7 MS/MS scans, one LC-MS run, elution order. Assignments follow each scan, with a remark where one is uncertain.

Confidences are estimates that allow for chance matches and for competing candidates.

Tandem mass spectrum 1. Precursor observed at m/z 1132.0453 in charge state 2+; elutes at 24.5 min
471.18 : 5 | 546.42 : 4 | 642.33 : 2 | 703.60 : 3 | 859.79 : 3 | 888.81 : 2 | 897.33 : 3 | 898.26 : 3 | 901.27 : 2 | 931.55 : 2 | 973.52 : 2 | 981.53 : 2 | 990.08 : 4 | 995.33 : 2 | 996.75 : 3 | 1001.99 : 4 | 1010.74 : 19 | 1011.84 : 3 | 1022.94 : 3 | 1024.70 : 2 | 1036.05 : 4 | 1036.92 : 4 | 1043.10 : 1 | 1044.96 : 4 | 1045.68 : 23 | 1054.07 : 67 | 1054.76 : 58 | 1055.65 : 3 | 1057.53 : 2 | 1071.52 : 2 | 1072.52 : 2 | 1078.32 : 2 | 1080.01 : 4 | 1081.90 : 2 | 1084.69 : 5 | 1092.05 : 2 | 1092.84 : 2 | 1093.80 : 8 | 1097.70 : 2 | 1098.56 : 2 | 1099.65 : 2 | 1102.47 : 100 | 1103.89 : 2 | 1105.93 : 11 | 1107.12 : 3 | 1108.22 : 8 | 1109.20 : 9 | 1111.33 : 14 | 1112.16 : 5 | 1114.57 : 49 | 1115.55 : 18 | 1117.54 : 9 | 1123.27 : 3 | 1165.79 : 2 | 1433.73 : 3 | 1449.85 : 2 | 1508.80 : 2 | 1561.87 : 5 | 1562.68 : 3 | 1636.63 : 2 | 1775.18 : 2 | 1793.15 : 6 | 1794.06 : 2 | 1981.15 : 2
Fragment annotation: y6 (546.42); y19 (1793.15); y19++ (897.33); y21++ +GE (990.08); y23++ +AR (1103.89); b17 (1561.87); y16-NH3 (1508.80); parent-H2O++ (1123.27); b17 isotope (1562.68); y19 isotope (1794.06)
Proposed sequence: GARGEP[Oxidation]GPSGLP[Oxidation]GPP[Oxidation]GERGGP[Oxidation]GSR
Probability: 0.35

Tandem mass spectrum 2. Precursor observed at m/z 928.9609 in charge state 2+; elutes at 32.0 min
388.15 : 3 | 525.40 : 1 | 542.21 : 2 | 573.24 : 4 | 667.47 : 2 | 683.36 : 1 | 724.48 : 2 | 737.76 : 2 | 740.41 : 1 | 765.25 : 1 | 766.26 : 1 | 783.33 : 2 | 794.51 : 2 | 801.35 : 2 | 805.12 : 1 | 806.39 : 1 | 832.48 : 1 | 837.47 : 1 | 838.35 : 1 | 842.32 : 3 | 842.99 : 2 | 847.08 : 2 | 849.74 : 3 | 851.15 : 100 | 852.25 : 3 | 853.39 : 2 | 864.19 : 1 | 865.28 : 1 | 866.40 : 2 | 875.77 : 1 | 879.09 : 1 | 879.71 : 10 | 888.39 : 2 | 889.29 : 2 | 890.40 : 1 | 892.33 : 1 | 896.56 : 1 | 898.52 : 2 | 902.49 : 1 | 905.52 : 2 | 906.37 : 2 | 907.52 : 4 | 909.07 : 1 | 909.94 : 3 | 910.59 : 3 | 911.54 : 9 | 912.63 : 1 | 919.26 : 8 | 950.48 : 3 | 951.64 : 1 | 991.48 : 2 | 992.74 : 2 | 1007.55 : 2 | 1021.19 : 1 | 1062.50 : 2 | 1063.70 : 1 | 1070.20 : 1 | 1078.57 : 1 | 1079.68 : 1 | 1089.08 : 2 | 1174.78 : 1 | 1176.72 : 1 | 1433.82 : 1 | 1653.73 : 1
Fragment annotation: y10 (950.48); y11 +G (1007.55); y19++ (851.15); y20++ +G (879.71); b11 (907.52); y10 isotope (951.64)
Proposed sequence: VGPP[Oxidation]GPSGNAGPP[Oxidation]GPP[Oxidation]GP[Oxidation]VGK
Probability: 0.20
Also possible: VGPP[Oxidation]GPSGNAGPP[Oxidation]GP[Oxidation]P[Oxidation]GPVGK [0.20]; VGP[Oxidation]PGPSGNAGPP[Oxidation]GPP[Oxidation]GP[Oxidation]VGK [0.05]; VGP[Oxidation]PGPSGNAGPP[Oxidation]GP[Oxidation]P[Oxidation]GPVGK [0.05]
Same sequence; the site is what is uncertain.

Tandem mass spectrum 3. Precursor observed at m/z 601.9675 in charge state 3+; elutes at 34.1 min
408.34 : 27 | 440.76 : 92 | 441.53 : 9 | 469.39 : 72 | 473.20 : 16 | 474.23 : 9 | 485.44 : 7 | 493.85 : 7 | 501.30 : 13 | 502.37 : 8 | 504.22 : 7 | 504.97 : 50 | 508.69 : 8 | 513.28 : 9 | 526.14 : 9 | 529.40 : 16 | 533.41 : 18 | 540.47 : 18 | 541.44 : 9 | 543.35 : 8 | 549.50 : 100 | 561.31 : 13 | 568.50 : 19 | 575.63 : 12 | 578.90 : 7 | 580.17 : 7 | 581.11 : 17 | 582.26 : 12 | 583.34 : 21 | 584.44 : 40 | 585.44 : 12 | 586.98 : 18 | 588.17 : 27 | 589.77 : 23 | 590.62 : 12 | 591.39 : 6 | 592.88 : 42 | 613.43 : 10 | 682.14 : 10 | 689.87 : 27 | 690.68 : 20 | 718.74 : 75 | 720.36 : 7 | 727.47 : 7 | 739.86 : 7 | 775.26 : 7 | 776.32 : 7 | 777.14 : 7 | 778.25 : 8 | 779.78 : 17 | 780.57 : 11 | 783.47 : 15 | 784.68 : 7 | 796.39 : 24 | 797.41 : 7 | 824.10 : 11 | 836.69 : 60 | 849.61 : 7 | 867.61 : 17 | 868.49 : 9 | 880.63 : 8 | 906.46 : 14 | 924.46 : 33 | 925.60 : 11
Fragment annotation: y7 (613.43); y9 +P[Oxidation]G (783.47); y10 +P (880.63); y10++ (440.76); y11++ +G (469.39); y12++ +A (504.97); y13++ +I (561.31); y14++ +G (589.77); y16++ +P[Oxidation]S (689.87); y17++ +G (718.74); b9 (796.39); b11 +AG (924.46); b9 isotope (797.41); b11 isotope (925.60)
Proposed sequence: TGPP[Oxidation]GP[Oxidation]SGIAGPP[Oxidation]GPP[Oxidation]GAAGK
Probability: 0.55
Also possible: TGP[Oxidation]P[Oxidation]GPSGIAGPP[Oxidation]GPP[Oxidation]GAAGK [0.05]
Same sequence; the site is what is uncertain.

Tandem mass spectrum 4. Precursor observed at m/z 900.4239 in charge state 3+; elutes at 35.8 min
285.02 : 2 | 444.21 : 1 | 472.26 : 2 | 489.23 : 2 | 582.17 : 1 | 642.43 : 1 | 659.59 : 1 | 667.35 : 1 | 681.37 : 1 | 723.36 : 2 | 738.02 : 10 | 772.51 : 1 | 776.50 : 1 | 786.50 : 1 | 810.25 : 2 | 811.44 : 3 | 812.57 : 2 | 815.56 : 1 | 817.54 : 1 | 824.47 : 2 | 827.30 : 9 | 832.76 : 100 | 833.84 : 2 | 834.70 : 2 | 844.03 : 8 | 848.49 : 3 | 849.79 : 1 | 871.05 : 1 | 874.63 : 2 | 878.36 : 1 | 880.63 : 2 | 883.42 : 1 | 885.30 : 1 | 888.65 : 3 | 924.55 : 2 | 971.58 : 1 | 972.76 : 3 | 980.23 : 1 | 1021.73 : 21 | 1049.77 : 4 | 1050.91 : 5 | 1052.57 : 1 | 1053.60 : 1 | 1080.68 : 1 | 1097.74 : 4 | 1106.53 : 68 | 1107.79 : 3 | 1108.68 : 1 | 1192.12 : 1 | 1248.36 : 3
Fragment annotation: y9 (811.44); y22++ (972.76); y24++ +GP (1049.77); y25+++ +P[Oxidation] (738.02); y28++ +P[Oxidation]GN (1248.36); y28+++ (832.76); b20++ (888.65); y9 isotope (812.57)
Proposed sequence: GFP[Oxidation]GNP[Oxidation]GPP[Oxidation]GSP[Oxidation]GAAGHQGAIGSP[Oxidation]GPAGPR
Probability: 0.35

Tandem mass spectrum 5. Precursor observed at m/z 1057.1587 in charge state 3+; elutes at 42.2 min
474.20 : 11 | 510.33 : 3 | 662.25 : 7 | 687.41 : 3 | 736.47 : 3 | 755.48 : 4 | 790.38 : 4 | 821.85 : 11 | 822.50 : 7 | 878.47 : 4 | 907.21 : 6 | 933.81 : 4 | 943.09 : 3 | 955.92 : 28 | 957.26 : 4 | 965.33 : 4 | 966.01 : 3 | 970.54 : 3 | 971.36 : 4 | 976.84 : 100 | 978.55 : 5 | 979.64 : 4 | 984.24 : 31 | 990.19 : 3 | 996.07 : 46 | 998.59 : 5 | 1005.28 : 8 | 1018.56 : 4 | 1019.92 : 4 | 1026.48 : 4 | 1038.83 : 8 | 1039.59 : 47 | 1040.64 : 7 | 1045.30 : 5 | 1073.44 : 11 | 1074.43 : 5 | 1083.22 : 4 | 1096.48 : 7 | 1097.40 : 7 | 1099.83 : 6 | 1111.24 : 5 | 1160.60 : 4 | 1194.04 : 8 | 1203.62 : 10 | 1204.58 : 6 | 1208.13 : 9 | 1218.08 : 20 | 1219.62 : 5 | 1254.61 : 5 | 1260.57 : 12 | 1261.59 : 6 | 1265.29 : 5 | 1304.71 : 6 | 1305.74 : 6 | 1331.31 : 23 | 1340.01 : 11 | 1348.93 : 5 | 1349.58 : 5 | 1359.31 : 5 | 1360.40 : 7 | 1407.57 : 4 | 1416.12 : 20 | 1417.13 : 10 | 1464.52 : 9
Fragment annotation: y4 (474.20); y6 +GM (662.25); y7 +Q (790.38); y10 +P[Oxidation]GL (1073.44); y13 +SGS (1304.71); y17++ (821.85); y20++ +PP[Oxidation]G (955.92); y21++ +G (984.24); y30++ (1359.31); y31++ +P[Oxidation] (1416.12); y32++ +P (1464.52); b7 (510.33); b12 (978.55); b15 +GPA (1203.62); b16 +G (1260.57); b24++ (976.84); b25++ +G (1005.28); b30++ (1254.61); b32-H2O++ or b32-NH3++ (1340.01); y10 isotope (1074.43); b15 isotope (1204.58); b16 isotope (1261.59); y13 isotope (1305.74)
Proposed sequence: GGAGPP[Oxidation]GPEGGKGPAGPP[Oxidation]GP[Oxidation]PGASGSP[Oxidation]GLQGMP[Oxidation]GER
Probability: 0.40

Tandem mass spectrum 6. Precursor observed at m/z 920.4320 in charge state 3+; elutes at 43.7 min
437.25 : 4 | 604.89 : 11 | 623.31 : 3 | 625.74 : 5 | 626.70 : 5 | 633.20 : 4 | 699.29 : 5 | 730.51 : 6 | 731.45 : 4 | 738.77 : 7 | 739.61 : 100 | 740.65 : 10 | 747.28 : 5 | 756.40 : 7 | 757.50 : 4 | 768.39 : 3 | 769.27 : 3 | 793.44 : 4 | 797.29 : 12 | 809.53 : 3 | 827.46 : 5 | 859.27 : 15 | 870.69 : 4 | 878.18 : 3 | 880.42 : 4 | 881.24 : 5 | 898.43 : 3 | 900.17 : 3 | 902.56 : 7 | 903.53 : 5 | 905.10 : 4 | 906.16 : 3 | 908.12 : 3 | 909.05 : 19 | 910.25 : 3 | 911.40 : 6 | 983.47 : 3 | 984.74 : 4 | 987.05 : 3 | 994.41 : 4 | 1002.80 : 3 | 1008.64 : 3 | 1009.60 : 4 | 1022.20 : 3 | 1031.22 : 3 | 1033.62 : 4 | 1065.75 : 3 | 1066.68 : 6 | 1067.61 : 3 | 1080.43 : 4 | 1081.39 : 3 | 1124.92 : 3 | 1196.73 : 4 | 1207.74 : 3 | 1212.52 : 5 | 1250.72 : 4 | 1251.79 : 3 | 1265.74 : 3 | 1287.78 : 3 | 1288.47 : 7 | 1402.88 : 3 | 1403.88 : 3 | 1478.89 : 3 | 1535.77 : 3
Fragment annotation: y7 (699.29); y8 +G (756.40); y9 +A (827.46); y13 (1207.74); y19++ (880.42); y20++ +G (909.05); y21++ +R (987.05); y26+++ (797.29); y28++ +PS (1287.78); b23++ (1031.22); b11-NH3 (983.47); b16-H2O++ (739.61); y8 isotope (757.50)
Proposed sequence: QGPSGSSGERGPP[Oxidation]GPMGPP[Oxidation]GLAGPPGESGR
Probability: 0.30

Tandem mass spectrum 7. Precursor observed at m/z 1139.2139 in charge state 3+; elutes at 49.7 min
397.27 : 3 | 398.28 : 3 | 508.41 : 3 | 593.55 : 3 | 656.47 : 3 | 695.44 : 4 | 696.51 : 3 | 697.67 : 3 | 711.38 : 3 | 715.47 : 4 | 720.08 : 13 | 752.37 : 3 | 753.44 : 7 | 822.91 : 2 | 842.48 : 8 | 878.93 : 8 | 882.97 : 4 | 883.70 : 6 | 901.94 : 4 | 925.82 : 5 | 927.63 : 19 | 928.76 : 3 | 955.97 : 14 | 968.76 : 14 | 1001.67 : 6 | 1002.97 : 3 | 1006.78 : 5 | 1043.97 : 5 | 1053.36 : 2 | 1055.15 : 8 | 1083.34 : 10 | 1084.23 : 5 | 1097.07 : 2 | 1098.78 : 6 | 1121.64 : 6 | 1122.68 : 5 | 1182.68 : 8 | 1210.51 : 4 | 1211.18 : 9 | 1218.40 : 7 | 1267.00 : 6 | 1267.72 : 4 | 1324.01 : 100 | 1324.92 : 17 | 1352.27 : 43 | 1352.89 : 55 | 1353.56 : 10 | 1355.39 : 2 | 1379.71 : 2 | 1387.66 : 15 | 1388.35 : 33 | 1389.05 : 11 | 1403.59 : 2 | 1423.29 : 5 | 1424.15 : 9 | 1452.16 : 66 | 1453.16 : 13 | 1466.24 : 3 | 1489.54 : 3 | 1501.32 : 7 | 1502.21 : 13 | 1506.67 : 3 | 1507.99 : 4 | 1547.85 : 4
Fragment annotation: y7 (656.47); y9 +GE (842.48); y16++ (720.08); y21++ (955.97); y24++ +GPT (1083.34); y27++ +GPT (1210.51); y29++ +P[Oxidation]P[Oxidation] (1324.01); y30++ +G (1352.27); y32++ +AA (1423.29); y33++ +G (1452.16); y34++ +V (1501.32); b13 (1053.36); b18 (1506.67); b10-H2O (752.37); y31++ or b17-H2O (1387.66)
Proposed sequence: GNDGAVGAAGP[Oxidation]P[Oxidation]GPTGPTGPP[Oxidation]GFP[Oxidation]GAVGAKGEAGPQGAR
Probability: 0.30

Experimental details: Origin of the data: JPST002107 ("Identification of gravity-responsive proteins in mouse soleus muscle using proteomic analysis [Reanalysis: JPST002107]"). The material is from Mus musculus. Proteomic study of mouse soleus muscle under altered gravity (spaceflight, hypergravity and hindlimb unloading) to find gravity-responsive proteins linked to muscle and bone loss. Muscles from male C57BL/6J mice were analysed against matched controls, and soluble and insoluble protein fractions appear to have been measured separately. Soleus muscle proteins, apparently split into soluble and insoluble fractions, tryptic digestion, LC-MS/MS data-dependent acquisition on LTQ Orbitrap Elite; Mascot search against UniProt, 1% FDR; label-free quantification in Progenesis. Experimental condition: strain: C57BL/6J; material: soleus muscle; treatment: hypergravity. The digestion used trypsin. Mass spectrometer used: LTQ Orbitrap Elite. Fragments were measured at unit resolution, so match them within 0.5 m/z.